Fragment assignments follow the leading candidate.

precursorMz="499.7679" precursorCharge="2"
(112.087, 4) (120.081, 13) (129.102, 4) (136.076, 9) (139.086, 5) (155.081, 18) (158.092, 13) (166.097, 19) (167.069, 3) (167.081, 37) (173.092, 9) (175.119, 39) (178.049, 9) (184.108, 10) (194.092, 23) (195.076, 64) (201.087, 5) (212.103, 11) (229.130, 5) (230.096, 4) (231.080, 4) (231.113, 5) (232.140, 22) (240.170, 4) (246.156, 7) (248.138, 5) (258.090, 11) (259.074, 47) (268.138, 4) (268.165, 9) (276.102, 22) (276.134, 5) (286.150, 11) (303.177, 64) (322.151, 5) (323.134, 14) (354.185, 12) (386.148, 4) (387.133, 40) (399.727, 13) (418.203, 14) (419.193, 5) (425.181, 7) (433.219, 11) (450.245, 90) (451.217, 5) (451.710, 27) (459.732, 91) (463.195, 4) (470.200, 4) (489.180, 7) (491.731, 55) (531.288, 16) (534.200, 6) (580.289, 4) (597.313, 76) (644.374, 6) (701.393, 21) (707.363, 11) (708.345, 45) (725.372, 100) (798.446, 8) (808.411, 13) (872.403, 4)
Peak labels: 175.119: y1, 232.140: y2, 418.203: y4, 531.288: y5, 644.374: y6, 701.393: y7, 798.446: y8, 399.727: y8++, 201.087: b2, 158.092: y1-NH3, 173.092: a2, 112.087: imm(R-NH3)
Likeliest peptide: EAPGLIADGR
Certainty: leaning, 70%
Also possible: EAPGLIDAGR (doubtful, 15%)
Neutral mass: 997.521 Da

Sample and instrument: The peptides come from proteins digested with trypsin. The mass spectrometer used was Q Exactive, with HCD as the fragmentation method.